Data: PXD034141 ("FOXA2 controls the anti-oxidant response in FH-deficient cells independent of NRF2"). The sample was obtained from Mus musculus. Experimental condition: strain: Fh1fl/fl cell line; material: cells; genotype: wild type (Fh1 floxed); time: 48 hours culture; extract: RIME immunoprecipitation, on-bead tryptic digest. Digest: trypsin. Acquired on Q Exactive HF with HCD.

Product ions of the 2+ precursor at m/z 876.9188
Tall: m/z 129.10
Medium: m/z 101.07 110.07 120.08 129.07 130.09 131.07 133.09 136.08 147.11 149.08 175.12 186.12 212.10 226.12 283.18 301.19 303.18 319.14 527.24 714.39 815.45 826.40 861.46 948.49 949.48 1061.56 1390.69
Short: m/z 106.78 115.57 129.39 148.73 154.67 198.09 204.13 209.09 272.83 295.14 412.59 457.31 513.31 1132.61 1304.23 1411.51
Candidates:
* GGTM[Oxidation]GSNALSFSGGPGALR [0.90]
Modified residues: oxidation on M4; Molecular formula: C72H117N23O26S; Calculated mass: 1751.8261 Da; Precursor mass error: -1.7 ppm; Share of listed intensity explained: 30%; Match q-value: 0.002; From protein: Keratin, type II cytoskeletal 7 (Krt7, Q9DCV7); Precursor neutral mass: 1751.823 Da; Termini: one end was not made by the enzyme
Interpreted peaks:
120.08	Imm-F
175.12	y1
198.09	b3-H2O
212.10	int(GGP)
226.12	int(PGA)
513.31	y5
714.39	y8
861.46	y9
948.49	y10
1061.56	y11
1132.61	y12
1390.69	y15